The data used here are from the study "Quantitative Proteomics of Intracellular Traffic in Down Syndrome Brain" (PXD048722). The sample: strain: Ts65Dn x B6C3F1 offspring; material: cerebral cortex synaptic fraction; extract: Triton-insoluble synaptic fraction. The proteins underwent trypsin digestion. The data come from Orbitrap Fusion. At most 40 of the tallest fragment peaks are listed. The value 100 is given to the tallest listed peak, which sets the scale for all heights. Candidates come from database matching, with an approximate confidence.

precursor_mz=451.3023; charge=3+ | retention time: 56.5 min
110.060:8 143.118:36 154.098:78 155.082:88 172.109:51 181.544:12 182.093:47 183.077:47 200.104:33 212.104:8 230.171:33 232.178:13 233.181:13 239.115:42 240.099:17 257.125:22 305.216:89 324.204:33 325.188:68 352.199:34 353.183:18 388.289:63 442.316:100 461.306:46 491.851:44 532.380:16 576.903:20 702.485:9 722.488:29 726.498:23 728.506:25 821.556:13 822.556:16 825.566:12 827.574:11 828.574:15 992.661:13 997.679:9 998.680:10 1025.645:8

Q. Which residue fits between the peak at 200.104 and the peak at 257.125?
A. Gap of 57.021 observed, consistent with residue mass 57.021 for glycine (G).

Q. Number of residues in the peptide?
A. It contains 7 residues.

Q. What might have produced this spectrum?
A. QAGLVK[TMTpro]K[TMTpro] [strong]

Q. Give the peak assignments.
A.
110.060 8 ?
143.118 36 ?
154.098 78 ?
155.082 88 ?
172.109 51 a2
181.544 12 ?
182.093 47 b2-H2O
183.077 47 b2-NH3
200.104 33 b2
212.104 8 ?
230.171 33 ?
232.178 13 ?
233.181 13 ?
239.115 42 b3-H2O
240.099 17 b3-NH3
257.125 22 b3
305.216 89 cleaved tag
324.204 33 ?
325.188 68 ?
352.199 34 b4-H2O
353.183 18 b4-NH3
388.289 63 ?
442.316 100 y2²⁺
461.306 46 ?
491.851 44 y3²⁺
532.380 16 ?
576.903 20 y5²⁺
702.485 9 internal GLVK[TMTpro]
722.488 29 ?
726.498 23 ?
728.506 25 ?
821.556 13 ?
822.556 16 ?
825.566 12 ?
827.574 11 ?
828.574 15 ?
992.661 13 ?
997.679 9 ?
998.680 10 ?
1025.645 8 ?

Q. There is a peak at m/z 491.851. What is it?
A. That's y3²⁺ at m/z 491.851, in other words the last 3 residues (VKK), charge 2+.